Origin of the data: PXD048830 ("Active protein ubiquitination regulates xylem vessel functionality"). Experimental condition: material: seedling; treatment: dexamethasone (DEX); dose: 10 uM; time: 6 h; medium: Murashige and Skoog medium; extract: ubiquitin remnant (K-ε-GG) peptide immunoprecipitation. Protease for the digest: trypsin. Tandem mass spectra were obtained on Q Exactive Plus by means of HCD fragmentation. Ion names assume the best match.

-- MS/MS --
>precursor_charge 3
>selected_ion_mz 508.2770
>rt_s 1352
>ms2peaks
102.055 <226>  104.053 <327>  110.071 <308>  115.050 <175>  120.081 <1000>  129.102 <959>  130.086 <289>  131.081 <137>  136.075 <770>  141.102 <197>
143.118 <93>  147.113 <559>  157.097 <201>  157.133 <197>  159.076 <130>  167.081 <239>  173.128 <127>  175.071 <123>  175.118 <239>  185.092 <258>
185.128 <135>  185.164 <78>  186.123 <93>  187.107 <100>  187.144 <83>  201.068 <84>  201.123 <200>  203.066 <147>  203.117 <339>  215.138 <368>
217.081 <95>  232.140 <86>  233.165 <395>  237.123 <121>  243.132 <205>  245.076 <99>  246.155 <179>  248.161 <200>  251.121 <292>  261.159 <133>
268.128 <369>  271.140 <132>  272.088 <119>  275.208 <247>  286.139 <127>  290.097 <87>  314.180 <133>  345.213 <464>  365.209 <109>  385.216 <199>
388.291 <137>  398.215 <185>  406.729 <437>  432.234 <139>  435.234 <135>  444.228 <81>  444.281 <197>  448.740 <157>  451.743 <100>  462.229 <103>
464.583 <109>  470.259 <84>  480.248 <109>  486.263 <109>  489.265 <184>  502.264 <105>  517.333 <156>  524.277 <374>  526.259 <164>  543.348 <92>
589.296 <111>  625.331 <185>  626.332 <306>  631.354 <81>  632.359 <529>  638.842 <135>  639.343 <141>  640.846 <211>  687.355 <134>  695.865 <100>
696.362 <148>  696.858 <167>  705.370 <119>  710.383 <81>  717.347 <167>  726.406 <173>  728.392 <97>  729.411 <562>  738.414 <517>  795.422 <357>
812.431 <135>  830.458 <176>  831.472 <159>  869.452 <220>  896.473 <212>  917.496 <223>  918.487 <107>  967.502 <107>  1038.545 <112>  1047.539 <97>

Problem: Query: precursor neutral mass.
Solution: Applying (m/z − 1.00728) × 3 yields 1521.809 Da.

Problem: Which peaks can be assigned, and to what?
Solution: 129.102 y1-H2O, 136.075 imm(Y), 147.113 y1, 632.359 y5, 215.138 a2, 795.422 y6, 130.086 y1-NH3, 275.208 y2, 102.055 imm(E), 896.473 y7, 640.846 y10^2, 243.132 b2, 385.216 internal K(gg)AA, 398.215 y6^2, 696.858 y11-NH3^2, 448.740 y7^2, 517.333 y4, 696.362 y11-H2O^2, 388.291 y3, 314.180 b5^2, 705.370 y11^2, 1038.545 y9, 486.263 internal K(gg)AAT, 967.502 y8, 502.264 parent-H2O^3, 728.392 b6, 710.383 b6-H2O

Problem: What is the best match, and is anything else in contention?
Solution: LEK(gg)AATYDEIKK (99%)

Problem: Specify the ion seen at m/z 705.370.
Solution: That's y11^2 at m/z 705.370, in other words the last 11 residues (EKAATYDEIKK), charge 2+.

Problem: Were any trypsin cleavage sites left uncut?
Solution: missed=1; after K11.

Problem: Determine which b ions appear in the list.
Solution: b2, b5 and b6.